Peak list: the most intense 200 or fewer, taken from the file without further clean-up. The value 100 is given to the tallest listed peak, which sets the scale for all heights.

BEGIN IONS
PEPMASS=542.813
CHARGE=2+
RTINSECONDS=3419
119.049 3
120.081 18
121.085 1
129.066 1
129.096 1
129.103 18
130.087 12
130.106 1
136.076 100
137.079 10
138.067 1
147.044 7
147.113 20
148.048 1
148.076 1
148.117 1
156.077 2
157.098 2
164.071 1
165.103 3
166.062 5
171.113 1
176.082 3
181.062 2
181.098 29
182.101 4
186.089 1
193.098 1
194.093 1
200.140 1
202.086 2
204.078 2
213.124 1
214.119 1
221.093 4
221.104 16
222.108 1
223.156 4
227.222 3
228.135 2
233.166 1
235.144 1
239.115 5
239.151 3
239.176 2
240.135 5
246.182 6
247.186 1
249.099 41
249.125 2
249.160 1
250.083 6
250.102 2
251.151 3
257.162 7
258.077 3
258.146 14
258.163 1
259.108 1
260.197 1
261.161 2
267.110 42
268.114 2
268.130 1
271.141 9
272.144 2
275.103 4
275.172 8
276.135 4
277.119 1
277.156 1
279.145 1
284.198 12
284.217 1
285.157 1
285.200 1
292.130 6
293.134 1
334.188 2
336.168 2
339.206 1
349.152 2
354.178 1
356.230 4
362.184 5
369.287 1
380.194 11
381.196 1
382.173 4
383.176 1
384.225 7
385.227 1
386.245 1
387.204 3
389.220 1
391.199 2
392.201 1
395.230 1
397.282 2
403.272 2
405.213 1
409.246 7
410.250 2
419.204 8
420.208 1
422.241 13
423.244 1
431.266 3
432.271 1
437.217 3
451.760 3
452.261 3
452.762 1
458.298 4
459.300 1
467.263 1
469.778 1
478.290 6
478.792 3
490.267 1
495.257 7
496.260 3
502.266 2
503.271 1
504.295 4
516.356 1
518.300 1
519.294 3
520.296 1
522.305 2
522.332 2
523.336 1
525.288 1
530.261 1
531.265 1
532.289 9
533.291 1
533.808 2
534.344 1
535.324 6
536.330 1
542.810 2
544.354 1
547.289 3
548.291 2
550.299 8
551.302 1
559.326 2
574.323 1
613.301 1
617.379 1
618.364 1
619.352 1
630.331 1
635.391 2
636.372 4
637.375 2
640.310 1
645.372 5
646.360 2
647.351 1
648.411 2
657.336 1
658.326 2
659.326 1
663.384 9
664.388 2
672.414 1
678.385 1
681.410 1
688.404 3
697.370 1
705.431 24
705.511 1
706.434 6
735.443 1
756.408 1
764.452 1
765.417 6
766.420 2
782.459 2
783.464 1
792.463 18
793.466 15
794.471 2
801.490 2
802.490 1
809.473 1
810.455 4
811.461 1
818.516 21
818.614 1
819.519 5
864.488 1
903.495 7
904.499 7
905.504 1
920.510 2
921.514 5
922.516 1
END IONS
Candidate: EHIGLLFQK (confidence 0.99)
Formula: C51H81N13O13
Theoretical neutral mass: 1083.6077 Da
Share of listed intensity explained: 46%
Explained peaks: 267.11 (b2), 249.10 (b2-H2O), 705.43 (y6), 818.52 (y7), 147.11 (y1), 129.10 (y1-H2O), 120.08 (F immonium), 258.15 (y2-NH3), 422.24 (y3), 284.20 (internal IGL), 130.09 (y1-NH3), 380.19 (b3), 663.38 (b6), 532.29 (b5-H2O), 275.17 (y2), 419.20 (b4-H2O), 550.30 (b5), 257.16 (y2-H2O), 535.32 (y4), 478.29 (y8^2), 706.43 (y6 M+1), 819.52 (y7 M+1), 362.18 (b3-H2O), 645.37 (b6-H2O), 239.12 (a2), 223.16 (internal HI-CO), 810.46 (b7), 276.14 (internal FQ), 431.27 (internal GLLF), 688.40 (y6-NH3), 437.22 (b4), 478.79 (y8^2 M+1), 251.15 (internal HI), 268.11 (b2 M+1), 533.81 (p-H2O^2), 648.41 (y5), 801.49 (y7-NH3), 664.39 (b6 M+1), 635.39 (a6), 542.81 (p^2), 397.28 (internal IGLL), 782.46 (a7), 522.31 (a5), 261.16 (internal LF), 423.24 (y3 M+1), 518.30 (y4-NH3), 533.29 (b5-H2O M+1), 551.30 (b5 M+1), 469.78 (y8-NH3^2), 811.46 (b7 M+1), 171.11 (internal IG), 381.20 (b3 M+1), 148.12 (y1 M+1), 389.22 (internal LFQ), 536.33 (y4 M+1), 121.09 (F immonium M+1), 233.17 (internal LF-CO), 285.20 (internal IGL M+1), 405.21 (y3-NH3), 420.21 (b4-H2O M+1), 783.46 (a7 M+1), 258.16 (y2-H2O M+1), 802.49 (y7-NH3 M+1), 432.27 (internal GLLF M+1), 130.11 (y1-H2O M+1)
Further peaks fit a co-eluting peptide: YQGVNLYVK (2+, m/z 542.30): 246.18 (y2), 292.13 (b2), 349.15 (b3), 409.25 (y3), 522.33 (y4), 636.37 (y5), 735.44 (y6), 792.46 (y7)

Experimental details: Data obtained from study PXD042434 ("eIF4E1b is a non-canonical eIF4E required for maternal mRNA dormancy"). Species sampled: Danio rerio. Protease for the digest: trypsin. Fragmentation used: HCD.